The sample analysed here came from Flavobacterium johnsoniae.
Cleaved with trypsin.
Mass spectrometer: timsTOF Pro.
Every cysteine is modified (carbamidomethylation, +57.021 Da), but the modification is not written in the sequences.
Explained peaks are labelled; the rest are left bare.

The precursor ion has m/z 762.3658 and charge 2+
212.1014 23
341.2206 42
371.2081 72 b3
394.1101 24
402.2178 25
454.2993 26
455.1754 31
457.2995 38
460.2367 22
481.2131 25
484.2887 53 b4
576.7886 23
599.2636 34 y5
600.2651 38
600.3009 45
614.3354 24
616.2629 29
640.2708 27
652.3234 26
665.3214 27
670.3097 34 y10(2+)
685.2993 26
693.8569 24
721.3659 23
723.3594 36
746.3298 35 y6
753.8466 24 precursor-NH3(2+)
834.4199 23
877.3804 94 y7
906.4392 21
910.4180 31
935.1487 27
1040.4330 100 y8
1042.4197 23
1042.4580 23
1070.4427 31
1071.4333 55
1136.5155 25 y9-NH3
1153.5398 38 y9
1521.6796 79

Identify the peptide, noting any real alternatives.
LAWIYMFKDYSS, secure

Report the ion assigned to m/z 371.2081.
The identity of the m/z 371.2081 peak is b3: the first 3 residues (LAW), charge 1+.

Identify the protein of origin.
DUF983 domain-containing protein (SAMN05444388_101178, A0A1M6RKD0), residues 109 to 120.

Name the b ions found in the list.
b3 and b4.